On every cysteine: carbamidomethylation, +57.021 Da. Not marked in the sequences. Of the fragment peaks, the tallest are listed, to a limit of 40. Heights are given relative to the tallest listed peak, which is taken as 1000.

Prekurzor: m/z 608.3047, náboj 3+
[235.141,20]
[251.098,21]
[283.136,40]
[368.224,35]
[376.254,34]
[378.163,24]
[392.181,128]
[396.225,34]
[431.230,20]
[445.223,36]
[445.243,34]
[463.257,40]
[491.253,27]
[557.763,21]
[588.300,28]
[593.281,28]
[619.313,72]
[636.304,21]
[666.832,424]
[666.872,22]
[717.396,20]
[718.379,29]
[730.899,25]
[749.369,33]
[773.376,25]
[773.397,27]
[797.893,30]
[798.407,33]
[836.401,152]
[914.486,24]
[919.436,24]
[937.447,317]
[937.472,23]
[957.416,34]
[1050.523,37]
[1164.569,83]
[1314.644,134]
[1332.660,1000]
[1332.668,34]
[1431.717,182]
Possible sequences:
1) LDYVPANITSEEDTKK [0.99]
Modified residues: none
Error: -4.0 ppm
Cleavages seen: 10 of 15
Protein match: Glucose-6-phosphate 1-dehydrogenase (zwf, A0A0H3C940)
Assignments:
666.832 y(12)^2
937.447 y(8)
1431.717 y(13)
836.401 y(7)
1314.644 b(12)-H2O
392.181 b(3)
1164.569 y(10)
1050.523 y(9)
396.225 internal PANI
376.254 y(3)
1332.668 y(12)
749.369 y(6)
797.893 y(14)^2
588.300 b(5)
491.253 b(4)
773.376 b(7)
378.163 internal DYV
919.436 y(8)-H2O
431.230 internal YVPA

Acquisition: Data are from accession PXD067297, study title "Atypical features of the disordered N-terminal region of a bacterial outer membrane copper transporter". The sample was sourced from Caulobacter vibrioides NA1000. The sample: strain: NA1000; medium: PYE. The digest was prepared with trypsin. Mass spectrometer: timsTOF Pro.